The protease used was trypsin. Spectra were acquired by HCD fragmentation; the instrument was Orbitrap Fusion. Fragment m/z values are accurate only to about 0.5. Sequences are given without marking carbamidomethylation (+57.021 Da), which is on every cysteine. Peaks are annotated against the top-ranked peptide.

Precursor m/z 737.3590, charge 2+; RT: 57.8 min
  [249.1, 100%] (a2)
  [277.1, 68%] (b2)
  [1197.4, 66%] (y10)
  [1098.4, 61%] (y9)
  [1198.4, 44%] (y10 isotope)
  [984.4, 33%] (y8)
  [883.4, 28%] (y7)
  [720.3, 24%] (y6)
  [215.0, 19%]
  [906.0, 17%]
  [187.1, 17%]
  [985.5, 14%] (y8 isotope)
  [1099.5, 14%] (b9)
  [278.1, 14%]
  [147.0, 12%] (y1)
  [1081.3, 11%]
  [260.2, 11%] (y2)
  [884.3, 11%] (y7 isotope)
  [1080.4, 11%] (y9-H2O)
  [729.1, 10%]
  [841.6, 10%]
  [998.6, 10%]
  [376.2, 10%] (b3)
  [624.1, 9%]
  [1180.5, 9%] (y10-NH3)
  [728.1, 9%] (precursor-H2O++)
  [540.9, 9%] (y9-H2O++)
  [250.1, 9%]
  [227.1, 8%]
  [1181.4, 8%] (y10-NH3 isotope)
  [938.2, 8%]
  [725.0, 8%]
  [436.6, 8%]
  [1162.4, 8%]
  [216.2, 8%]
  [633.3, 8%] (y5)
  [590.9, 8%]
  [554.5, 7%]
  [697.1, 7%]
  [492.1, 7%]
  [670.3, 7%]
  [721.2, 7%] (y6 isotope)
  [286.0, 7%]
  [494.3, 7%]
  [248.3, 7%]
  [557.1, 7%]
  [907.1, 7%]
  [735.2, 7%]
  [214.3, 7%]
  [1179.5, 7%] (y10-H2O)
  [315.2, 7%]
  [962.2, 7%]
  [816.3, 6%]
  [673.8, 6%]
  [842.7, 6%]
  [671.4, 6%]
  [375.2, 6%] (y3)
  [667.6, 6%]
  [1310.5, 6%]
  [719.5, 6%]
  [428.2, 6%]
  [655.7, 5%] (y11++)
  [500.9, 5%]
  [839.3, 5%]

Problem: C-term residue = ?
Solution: Lysine, written K.

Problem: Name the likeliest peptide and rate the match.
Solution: YIVNTYSEEDLK
Posterior probability: 99%

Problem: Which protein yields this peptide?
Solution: Ribosomal RNA small subunit methyltransferase H (rsmH, D6GRU5), residues 137 to 148.

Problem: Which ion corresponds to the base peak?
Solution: The peak at m/z 249.1 comes from a2, that is, the first 2 residues (YI), charge 1+, minus CO.

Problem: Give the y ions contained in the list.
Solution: y1, y2, y3, y5, y6, y7, y8, y9, y10 and y11.